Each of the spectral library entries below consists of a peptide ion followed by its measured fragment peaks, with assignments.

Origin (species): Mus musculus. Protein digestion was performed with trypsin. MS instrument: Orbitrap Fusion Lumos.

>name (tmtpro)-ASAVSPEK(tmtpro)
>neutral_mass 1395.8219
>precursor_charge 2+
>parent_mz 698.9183
110.071 <4>
147.113 <4>
148.825 <4>
148.834 <7>
148.843 <7>
148.844 <7>
148.853 <11>
148.855 <12>
148.864 <19>
148.885 <10>
148.887 <11>
148.895 <7>
148.906 <5>
148.916 <4>
173.149 <6>
175.119 <6>
176.159 <6>
181.587 <5>
185.092 <5> internal SP
222.157 <5>
227.103 <4> internal PE
230.170 <54>
232.177 <14>
248.193 <4>
258.144 <5> internal SAV
305.214 <38> whole tag
348.256 <25> a(1)
373.207 <6>
376.251 <49> b(1)
388.288 <9>
435.288 <9> a(2)
445.273 <5> b(2)-H2O
448.251 <6>
451.319 <52> y(1)
463.283 <55> b(2)
505.271 <4>
506.325 <26> a(3)
516.309 <10> b(3)-H2O
517.283 <5>
520.289 <10>
522.295 <15>
534.320 <100> b(3)
535.282 <5>
580.361 <8> y(2)
590.348 <4>
604.309 <4>
605.393 <18> a(4)
608.323 <4>
609.328 <5>
632.384 <6>
633.388 <71> b(4)
677.414 <97> y(3)
692.426 <8> a(5)
702.408 <11> b(5)-H2O
720.419 <45> b(5)
746.432 <4> y(4)-H2O
764.445 <64> y(4)
863.512 <10> y(5)
934.546 <5> y(6)
946.514 <6> b(7)
1021.582 <10> y(7)
1167.665 <4>
1194.694 <3>
1240.701 <94>
Reliability: 99%

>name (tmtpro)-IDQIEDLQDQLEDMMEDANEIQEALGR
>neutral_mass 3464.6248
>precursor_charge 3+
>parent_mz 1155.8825
158.092 <4> y(1)-NH3
175.119 <10> y(1)
197.128 <4>
201.123 <4>
215.114 <7> y(2)-NH3
226.082 <5>
227.066 <9> internal ED-H2O
230.170 <4>
232.140 <24> y(2)
242.149 <7> internal QI
243.134 <4> internal IE
244.092 <21> internal DQ
245.076 <11> internal ED
258.108 <3> internal QE
261.090 <4> internal ME
305.214 <6> whole tag
312.155 <4>
329.145 <4> internal QEA
340.150 <5> internal IED-H2O
345.224 <13> y(3)
355.124 <6>
357.176 <10> internal DQI
358.160 <10> internal IED
371.192 <5> internal QIE
372.151 <6> internal QDQ
376.116 <7> internal EDM
390.303 <5> a(1)
416.261 <23> y(4)
418.298 <22> b(1)
430.156 <6> internal EDAN
451.319 <5>
468.208 <5>
533.325 <35> b(2)
545.303 <14> y(5)
601.243 <4>
633.388 <3> a(3)
656.335 <4> y(6)-NH3
661.383 <63> b(3)
673.361 <23> y(6)
746.472 <10> a(4)
774.467 <51> b(4)
786.445 <20> y(7)
897.474 <3> y(8)-H2O
903.508 <37> b(5)
915.487 <11> y(8)
1000.520 <6> b(6)-H2O
1012.503 <4> y(9)-NH3
1018.535 <100> b(6)
1029.529 <22> y(9)
1100.566 <35> y(10)
1103.621 <4> a(7)
1131.619 <40> b(7)
1198.569 <4> y(11)-NH3
1215.592 <29> y(11)
1259.676 <16> b(8)
1326.618 <8> y(12)-H2O
1344.635 <29> y(12)
1374.703 <14> b(9)
1475.673 <21> y(13)
1502.762 <5> b(10)
1606.717 <11> y(14)
1615.847 <6> b(11)
1721.739 <9> y(15)
1850.781 <4> y(16)
Reliability: 99%

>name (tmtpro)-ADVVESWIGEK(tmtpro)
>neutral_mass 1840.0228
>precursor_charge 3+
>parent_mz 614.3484
120.080 <3>
136.075 <4>
159.091 <89> Imm-W
175.119 <3>
181.060 <3>
187.086 <5>
199.071 <4>
228.113 <3>
229.118 <3> internal VE
230.170 <18>
232.176 <3>
246.123 <6> internal SW-CO
270.144 <2>
272.175 <4>
274.118 <5> internal SW
298.139 <3>
305.214 <11> whole tag
323.225 <3>
376.251 <6> b(1)
388.287 <5>
406.261 <2>
409.732 <2>
418.297 <3>
434.257 <2>
451.319 <38> y(1)
491.278 <30> b(2)
500.355 <4>
501.335 <4>
519.345 <2>
533.324 <2>
562.351 <9> a(3)
576.367 <4>
580.362 <16> y(2)
589.343 <3>
590.346 <68> b(3)
619.372 <4> y(3)-H2O
636.380 <4>
637.383 <100> y(3)
646.408 <2>
647.405 <5>
661.420 <3> a(4)
688.411 <2>
689.414 <59> b(4)
730.440 <3>
748.453 <4>
750.467 <21> y(4)
761.435 <8>
774.409 <2>
790.461 <3> a(5)
818.456 <40> b(5)
865.476 <4>
874.518 <3>
877.493 <5> a(6)
886.474 <2>
887.477 <62> b(6)-H2O
904.486 <2>
905.488 <47> b(6)
936.545 <2> y(5)
944.497 <2>
962.507 <4>
980.502 <8>
1045.565 <2>
1063.573 <4>
1073.557 <11> b(7)-H2O
Reliability: 99%

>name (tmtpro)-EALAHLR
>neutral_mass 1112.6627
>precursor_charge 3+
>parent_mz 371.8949
110.071 <87> Imm-H
112.087 <4> Imm-R-NH3
115.086 <4>
116.070 <6>
120.068 <4>
120.081 <3>
136.075 <4>
142.097 <5>
156.113 <5>
157.133 <3>
158.092 <14> y(1)-NH3
159.091 <18>
166.061 <4>
175.119 <78> y(1)
181.108 <7> internal AH-CO
192.076 <8>
207.141 <9>
207.643 <48>
209.103 <32> internal AH
209.139 <3>
213.134 <21> y(3)^2+
221.640 <7>
223.155 <13> internal HL-CO
230.170 <7>
241.133 <3>
244.213 <4>
248.193 <5>
248.653 <3> y(4)^2+
251.150 <14> internal HL
257.158 <20>
271.175 <9> y(2)-NH3
274.118 <11>
285.009 <45>
286.009 <95>
288.203 <32> y(2)
300.061 <11>
302.113 <11>
305.214 <42> whole tag
322.187 <14> internal LAH
356.070 <20>
365.229 <3>
376.251 <4>
390.224 <4>
406.261 <21> a(1)
408.235 <11> y(3)-NH3
414.278 <18>
425.261 <27> y(3)
433.253 <6>
434.256 <100> b(1)
442.273 <17>
443.237 <5>
451.319 <5>
460.266 <33>
477.298 <16> a(2)
479.272 <6> y(4)-NH3
496.298 <44> y(4)
505.293 <62> b(2)
575.292 <19>
590.382 <5> a(3)
609.382 <8> y(5)
618.377 <11> b(3)
674.360 <10>
680.419 <10> y(6)
809.460 <3>
Reliability: 99%

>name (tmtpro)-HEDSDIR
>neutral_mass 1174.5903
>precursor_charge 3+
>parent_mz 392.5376
110.071 <69> Imm-H
112.087 <4> Imm-R-NH3
115.086 <4>
116.070 <5>
120.069 <2>
136.076 <3>
149.023 <4>
151.096 <2>
156.113 <9>
158.092 <11> y(1)-NH3
167.092 <5>
175.119 <47> y(1)
181.061 <3>
185.056 <3> internal DS-H2O
185.115 <3>
195.087 <2>
199.071 <3>
201.123 <5>
203.066 <3> internal DS
207.141 <5>
207.643 <87>
221.640 <17> b(1)^2+
227.066 <4>
230.170 <8>
248.194 <4>
249.098 <2>
253.165 <3>
255.146 <4>
260.157 <3>
271.176 <13> y(2)-NH3
288.203 <100> y(2)
300.082 <4> internal DSD-H2O
303.203 <3>
304.230 <4>
305.214 <43> whole tag
314.098 <2>
318.093 <4> internal DSD
323.225 <3>
351.199 <3>
364.251 <3>
365.109 <2>
376.251 <2>
386.204 <2> y(3)-NH3
388.288 <4>
390.230 <3>
403.229 <3> y(3)
406.262 <2>
414.278 <18> a(1)
442.273 <24> b(1)
451.320 <12>
490.262 <10> y(4)
508.341 <2>
526.364 <2>
571.315 <4> b(2)
584.194 <2>
605.288 <9> y(5)
610.354 <3>
612.360 <3>
626.374 <2>
627.378 <10>
629.384 <8>
686.342 <8> b(3)
716.320 <4> y(6)-H2O
734.331 <9> y(6)
Reliability: 99%